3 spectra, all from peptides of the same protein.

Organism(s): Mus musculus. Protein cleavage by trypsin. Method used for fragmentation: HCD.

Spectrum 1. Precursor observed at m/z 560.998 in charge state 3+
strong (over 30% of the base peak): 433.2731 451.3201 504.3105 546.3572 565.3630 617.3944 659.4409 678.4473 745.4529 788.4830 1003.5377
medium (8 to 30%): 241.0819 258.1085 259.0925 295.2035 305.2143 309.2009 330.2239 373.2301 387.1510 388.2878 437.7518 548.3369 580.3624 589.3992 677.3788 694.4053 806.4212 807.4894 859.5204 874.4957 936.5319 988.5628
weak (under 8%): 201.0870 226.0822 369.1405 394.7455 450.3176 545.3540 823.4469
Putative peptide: [TMTpro]-QAIQEELNK[TMTpro] (prob. 99%)
Annotated peaks:
| m/z | ion |
|---|---|
| 451.3201 | y1 |
| 565.3630 | y2 |
| 678.4473 | y3 |
| 807.4894 | y4 |
| 936.5319 | y5 |
| 433.2731 | b1 |
| 504.3105 | b2 |
| 617.3944 | b3 |
| 745.4529 | b4 |
| 874.4957 | b5 |
| 1003.5377 | b6 |
| 548.3369 | y2-NH3 |
| 589.3992 | a3 |
| 241.0819 | int(EE-H2O) |
| 258.1085 | int(QE) |
| 259.0925 | int(EE) |
| 369.1405 | int(QEE-H2O) |
| 387.1510 | int(QEE) |
| 305.2143 | tag ion |

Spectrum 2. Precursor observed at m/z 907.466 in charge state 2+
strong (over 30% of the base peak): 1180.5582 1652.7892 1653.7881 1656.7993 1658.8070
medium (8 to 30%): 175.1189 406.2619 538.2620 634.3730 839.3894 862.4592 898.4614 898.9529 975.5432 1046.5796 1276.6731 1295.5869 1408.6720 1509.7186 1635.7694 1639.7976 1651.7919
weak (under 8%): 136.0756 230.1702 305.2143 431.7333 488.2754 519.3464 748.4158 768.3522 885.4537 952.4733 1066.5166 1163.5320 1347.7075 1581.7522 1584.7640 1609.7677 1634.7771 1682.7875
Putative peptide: [TMTpro]-TLDNNLATEAYER (prob. 99%)
Annotated peaks:
| m/z | ion |
|---|---|
| 175.1189 | y1 |
| 538.2620 | y4 |
| 768.3522 | y6 |
| 839.3894 | y7 |
| 952.4733 | y8 |
| 1066.5166 | y9 |
| 1180.5582 | y10 |
| 1295.5869 | y11 |
| 1408.6720 | y12 |
| 406.2619 | b1 |
| 519.3464 | b2 |
| 634.3730 | b3 |
| 748.4158 | b4 |
| 862.4592 | b5 |
| 975.5432 | b6 |
| 1046.5796 | b7 |
| 1276.6731 | b9 |
| 1347.7075 | b10 |
| 1163.5320 | y10-NH3 |
| 898.4614 | precursor-H2O++ |
| 898.9529 | precursor-NH3++ |
| 136.0756 | immonium Y |
| 305.2143 | tag ion |

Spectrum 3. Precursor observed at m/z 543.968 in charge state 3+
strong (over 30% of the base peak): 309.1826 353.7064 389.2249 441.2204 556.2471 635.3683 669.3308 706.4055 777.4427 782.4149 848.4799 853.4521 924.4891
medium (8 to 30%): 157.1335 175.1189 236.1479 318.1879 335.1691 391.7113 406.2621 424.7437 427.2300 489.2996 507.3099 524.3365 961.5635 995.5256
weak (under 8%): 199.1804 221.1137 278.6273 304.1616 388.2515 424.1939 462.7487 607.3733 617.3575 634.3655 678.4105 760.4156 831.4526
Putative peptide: [TMTpro]-TTQAAAIIDHER (prob. 99%)
Annotated peaks:
| m/z | ion |
|---|---|
| 175.1189 | y1 |
| 304.1616 | y2 |
| 441.2204 | y3 |
| 221.1137 | y3++ |
| 556.2471 | y4 |
| 278.6273 | y4++ |
| 669.3308 | y5 |
| 335.1691 | y5++ |
| 782.4149 | y6 |
| 391.7113 | y6++ |
| 853.4521 | y7 |
| 427.2300 | y7++ |
| 924.4891 | y8 |
| 462.7487 | y8++ |
| 995.5256 | y9 |
| 406.2621 | b1 |
| 507.3099 | b2 |
| 635.3683 | b3 |
| 706.4055 | b4 |
| 777.4427 | b5 |
| 848.4799 | b6 |
| 961.5635 | b7 |
| 424.1939 | y3-NH3 |
| 489.2996 | b2-H2O |
| 617.3575 | b3-H2O |
| 760.4156 | b5-NH3 |
| 831.4526 | b6-NH3 |
| 607.3733 | a3 |
| 678.4105 | a4 |

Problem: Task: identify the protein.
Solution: Serine/threonine-protein kinase MRCK alpha (Cdc42bpa, Q3UU96).